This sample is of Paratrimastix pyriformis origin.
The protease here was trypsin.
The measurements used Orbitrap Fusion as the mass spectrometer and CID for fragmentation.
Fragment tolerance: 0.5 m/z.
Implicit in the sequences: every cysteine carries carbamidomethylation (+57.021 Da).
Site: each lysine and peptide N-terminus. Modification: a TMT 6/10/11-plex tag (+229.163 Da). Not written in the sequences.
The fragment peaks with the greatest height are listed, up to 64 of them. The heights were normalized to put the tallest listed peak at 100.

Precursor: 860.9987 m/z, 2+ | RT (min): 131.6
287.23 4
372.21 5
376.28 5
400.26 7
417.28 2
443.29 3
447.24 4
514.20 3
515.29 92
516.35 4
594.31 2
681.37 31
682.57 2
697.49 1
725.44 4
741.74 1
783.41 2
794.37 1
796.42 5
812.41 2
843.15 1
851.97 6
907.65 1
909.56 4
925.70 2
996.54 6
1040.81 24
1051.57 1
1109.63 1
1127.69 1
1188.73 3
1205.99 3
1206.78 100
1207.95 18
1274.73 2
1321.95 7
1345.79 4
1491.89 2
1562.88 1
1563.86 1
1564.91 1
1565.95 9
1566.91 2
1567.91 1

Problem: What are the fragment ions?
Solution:
m/z 376.28: y1
m/z 447.24: y2
m/z 681.37: y4
m/z 796.42: y5
m/z 909.56: y6
m/z 996.54: y7
m/z 1206.78: y9
m/z 287.23: b1
m/z 400.26: b2
m/z 515.29: b3
m/z 725.44: b5
m/z 812.41: b6
m/z 925.70: b7
m/z 1040.81: b8
m/z 1127.69: b9
m/z 1274.73: b10
m/z 1345.79: b11
m/z 1188.73: y9-H2O
m/z 372.21: a2
m/z 851.97: precursor-H2O++
m/z 516.35: b3 iso1
m/z 682.57: y4 iso1
m/z 1207.95: y9 iso1

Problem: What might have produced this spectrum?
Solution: GIDPLSLDSFAK
Confidence: 0.99
Close rivals: none

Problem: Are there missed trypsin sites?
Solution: Missed sites: 0.

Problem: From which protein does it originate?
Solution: T-complex protein 1 subunit zeta 2 (PAPYR_10494, A0ABQ8U8P9), residues 283 to 294.

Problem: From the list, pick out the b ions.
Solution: b1, b2, b3, b5, b6, b7, b8, b9, b10 and b11.

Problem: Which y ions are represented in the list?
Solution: y1, y2, y4, y5, y6, y7 and y9.